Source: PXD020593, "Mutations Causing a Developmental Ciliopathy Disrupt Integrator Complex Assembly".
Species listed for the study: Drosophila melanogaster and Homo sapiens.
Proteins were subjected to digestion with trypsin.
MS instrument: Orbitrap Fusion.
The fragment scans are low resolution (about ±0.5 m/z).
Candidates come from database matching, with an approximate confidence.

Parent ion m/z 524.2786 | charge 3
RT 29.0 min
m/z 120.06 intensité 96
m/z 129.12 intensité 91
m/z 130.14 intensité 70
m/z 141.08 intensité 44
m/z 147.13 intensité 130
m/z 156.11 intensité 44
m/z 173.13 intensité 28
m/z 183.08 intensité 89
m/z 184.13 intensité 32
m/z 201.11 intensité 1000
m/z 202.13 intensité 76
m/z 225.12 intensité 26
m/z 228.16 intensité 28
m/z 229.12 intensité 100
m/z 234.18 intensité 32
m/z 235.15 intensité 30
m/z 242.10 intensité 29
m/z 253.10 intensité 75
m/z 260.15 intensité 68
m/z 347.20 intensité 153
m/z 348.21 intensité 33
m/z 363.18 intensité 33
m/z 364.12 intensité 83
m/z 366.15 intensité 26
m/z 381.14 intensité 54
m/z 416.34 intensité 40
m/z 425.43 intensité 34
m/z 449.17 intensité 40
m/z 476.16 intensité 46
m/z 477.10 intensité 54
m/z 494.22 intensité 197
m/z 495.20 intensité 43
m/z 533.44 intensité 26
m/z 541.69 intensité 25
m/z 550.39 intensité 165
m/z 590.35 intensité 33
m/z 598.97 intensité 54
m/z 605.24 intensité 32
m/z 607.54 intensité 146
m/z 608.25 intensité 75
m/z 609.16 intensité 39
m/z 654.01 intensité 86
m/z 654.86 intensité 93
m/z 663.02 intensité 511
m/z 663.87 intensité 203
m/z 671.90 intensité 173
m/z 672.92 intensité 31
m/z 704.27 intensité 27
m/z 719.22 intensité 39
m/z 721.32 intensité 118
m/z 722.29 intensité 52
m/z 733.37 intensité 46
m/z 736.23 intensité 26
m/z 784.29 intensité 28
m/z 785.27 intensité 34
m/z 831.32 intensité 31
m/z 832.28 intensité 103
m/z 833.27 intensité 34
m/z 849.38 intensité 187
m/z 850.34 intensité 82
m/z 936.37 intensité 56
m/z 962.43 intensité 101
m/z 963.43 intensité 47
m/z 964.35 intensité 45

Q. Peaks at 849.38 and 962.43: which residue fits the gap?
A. The spacing comes out at 113.05. That corresponds to leucine or isoleucine (L/I), residue mass 113.08.

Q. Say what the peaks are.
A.
| m/z | ion |
|---|---|
| 147.13 | y1 |
| 260.15 | y2 |
| 347.20 | y3 |
| 494.22 | y4 |
| 721.32 | y6 |
| 849.38 | y7 |
| 962.43 | y8 |
| 550.39 | y9^2 |
| 671.90 | y11^2 |
| 229.12 | b2 |
| 129.12 | y1-H2O |
| 242.10 | y2-H2O |
| 663.02 | y11-H2O^2 |
| 201.11 | a2 |
| 120.06 | immonium F |
| 495.20 | y4 M+1 |
| 963.43 | y8 M+1 |

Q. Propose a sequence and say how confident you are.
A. DLQDHIQNLFSLK (prob. 99%)

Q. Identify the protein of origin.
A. Coilin (coil, A1Z7A8, Drosophila melanogaster), residues 34 to 46.

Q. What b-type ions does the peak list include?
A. b2.

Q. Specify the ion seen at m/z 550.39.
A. At m/z 550.39: y9^2, corresponding to the last 9 residues (HIQNLFSLK), charge 2+.

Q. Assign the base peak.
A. What appears at m/z 201.11 is a2, namely the first 2 residues (DL), charge 1+, minus CO.